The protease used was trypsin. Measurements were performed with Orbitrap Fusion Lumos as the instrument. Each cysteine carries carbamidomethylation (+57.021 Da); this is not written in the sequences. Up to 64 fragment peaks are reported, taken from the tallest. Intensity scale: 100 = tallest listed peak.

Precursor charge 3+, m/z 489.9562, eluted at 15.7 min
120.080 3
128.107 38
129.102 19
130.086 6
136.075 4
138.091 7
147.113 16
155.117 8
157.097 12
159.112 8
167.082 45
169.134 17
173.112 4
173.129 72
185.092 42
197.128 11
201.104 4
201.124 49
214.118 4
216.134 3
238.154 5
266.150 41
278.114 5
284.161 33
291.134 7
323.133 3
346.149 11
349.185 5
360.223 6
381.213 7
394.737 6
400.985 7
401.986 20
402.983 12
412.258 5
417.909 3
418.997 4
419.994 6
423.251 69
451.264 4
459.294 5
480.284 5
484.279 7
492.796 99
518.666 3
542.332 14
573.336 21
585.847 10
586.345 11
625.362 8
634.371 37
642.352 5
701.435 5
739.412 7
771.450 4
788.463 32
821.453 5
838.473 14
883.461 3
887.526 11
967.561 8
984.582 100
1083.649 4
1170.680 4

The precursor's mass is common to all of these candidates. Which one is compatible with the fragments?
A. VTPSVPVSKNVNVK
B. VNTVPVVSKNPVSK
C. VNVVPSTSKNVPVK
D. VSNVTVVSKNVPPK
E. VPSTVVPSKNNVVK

Answer: A
The b and y ion matches total 17 for A, 2 for B, 4 for C, 1 for D and 14 for E.

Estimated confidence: 0.99
Identified fragments:
y9: 984.582
y9++: 492.796
a2: 173.129
y12+++: 423.251
b2: 201.124
internal PS-H2O: 167.082
internal PS: 185.092
internal PSV-H2O: 266.150
y12++: 634.371
internal PSV: 284.161
y7: 788.463
y5: 573.336
y1-H2O: 129.102
internal VP-CO: 169.134
y1: 147.113
y10++: 542.332
internal PS-CO: 157.097
y11++ M+1: 586.345
y8: 887.526
internal VP: 197.128
y11++: 585.847
y12-H2O++: 625.362
y9-NH3: 967.561
internal PSVP: 381.213
b5: 484.279
y1-NH3: 130.086
y3: 360.223
y7++: 394.737
y6: 701.435
internal PVSK: 412.258
internal PSVPV: 480.284
y4: 459.294
internal NV: 214.118
y10: 1083.649
y11: 1170.680
internal SK: 216.134